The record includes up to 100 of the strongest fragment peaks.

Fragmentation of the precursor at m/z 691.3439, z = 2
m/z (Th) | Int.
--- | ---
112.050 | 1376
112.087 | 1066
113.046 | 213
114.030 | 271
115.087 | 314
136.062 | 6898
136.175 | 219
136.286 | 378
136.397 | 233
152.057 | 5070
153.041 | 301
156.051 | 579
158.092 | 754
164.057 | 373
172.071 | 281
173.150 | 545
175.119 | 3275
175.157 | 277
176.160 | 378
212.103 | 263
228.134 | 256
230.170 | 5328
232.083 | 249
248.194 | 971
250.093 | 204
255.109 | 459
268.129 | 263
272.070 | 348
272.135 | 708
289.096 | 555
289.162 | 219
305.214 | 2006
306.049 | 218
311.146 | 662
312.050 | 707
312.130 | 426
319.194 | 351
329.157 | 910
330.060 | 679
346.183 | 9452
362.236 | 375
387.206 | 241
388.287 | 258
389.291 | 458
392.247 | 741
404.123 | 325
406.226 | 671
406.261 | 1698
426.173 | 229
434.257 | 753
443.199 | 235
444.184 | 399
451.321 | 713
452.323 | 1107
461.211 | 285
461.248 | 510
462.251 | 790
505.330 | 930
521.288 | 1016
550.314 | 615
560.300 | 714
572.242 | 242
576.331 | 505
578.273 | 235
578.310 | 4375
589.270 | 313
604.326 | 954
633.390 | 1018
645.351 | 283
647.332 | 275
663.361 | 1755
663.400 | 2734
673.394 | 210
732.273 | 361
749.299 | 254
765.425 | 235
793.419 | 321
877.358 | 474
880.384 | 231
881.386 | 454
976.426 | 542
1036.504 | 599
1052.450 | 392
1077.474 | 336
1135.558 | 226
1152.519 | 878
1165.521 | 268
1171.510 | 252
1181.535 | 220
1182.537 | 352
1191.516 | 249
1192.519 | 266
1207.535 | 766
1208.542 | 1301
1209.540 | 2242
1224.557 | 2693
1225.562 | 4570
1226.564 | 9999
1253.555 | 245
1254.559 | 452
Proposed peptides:
1) [+304.2071]-TVQC[+57.0215]QDGNR, confident, 99%
Molecular formula: C48[13C]7H93N17[15N]2O20S
Theoretical neutral mass: 1380.6741 Da
Explained intensity: 26%
Protein match: A disintegrin and metalloproteinase with thrombospondin motifs 5 (ADAMTS5, Q9UNA0)
Position in protein: 899-907
Organism: Homo sapiens
Precursor neutral mass: 1380.673 Da
Order taken from the database: none
Assigned peaks:
- 175.119: y_1 +R
- 289.162: y_2 +N
- 346.183: y_3 +G
- 461.211: y_4 +D
- 589.270: y_5 +Q
- 749.299: y_6 +C[+57.0215]
- 877.358: y_7 +Q
- 976.426: y_8 +V
- 406.261: b_1 +[+304.2071]-T
- 505.330: b_2 +V
- 633.390: b_3 +Q
- 793.419: b_4 +C[+57.0215]
- 1036.504: b_6 +QD
- 158.092: y_1-NH3
- 272.135: y_2-NH3
- 329.157: y_3-NH3
- 443.199: y_4-H2O
- 444.184: y_4-NH3
- 572.242: y_5-NH3
- 732.273: y_6-NH3
- 765.425: a_4
- 404.123: int(C[+57.0215]QD)
- 112.087: R-NH3 immonium
- 305.214: cleaved tag

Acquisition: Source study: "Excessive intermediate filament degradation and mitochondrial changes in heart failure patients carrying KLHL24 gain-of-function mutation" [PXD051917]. Taxon: Homo sapiens. Digestion: trypsin. MS instrument: Orbitrap Exploris 480 | fragmentation: HCD.